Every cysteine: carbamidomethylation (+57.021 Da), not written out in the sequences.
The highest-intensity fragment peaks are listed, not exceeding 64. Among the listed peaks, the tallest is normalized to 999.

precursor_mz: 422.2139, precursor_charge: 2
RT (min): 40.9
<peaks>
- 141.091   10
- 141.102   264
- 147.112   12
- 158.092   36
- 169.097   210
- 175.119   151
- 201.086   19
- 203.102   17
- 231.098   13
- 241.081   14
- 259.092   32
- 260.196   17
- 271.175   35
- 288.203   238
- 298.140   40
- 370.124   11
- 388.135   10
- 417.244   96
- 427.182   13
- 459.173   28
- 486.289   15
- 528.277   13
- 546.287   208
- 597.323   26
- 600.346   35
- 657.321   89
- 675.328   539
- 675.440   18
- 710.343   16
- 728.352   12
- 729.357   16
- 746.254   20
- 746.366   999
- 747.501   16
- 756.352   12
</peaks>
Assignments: 141.102 a2, 158.092 y1-NH3, 169.097 b2, 175.119 y1, 201.086 AE internal, 231.098 EE-CO internal, 241.081 EE-H2O internal, 259.092 EE internal, 271.175 y2-NH3, 288.203 y2, 298.140 b3, 370.124 EEE-H2O internal, 388.135 EEE internal, 417.244 y3, 427.182 b4, 459.173 AEEE internal, 528.277 y4-H2O, 546.287 y4, 657.321 y5-H2O, 675.328 y5, 728.352 y6-H2O, 746.366 y6
Peptide matches:
* PAEEELR	fairly confident, 90%
Elemental formula: C35H58N10O14 | Theoretical neutral mass: 842.4134 Da

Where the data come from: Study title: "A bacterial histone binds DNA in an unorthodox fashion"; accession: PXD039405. Sample conditions: organism: Bdellovibrio bacteriovorus; material: cells; extract: whole cell extract; method: Q Exactive, HCD, 120 min gradient. Digestion of the proteins employed trypsin. Ions fragmented via HCD.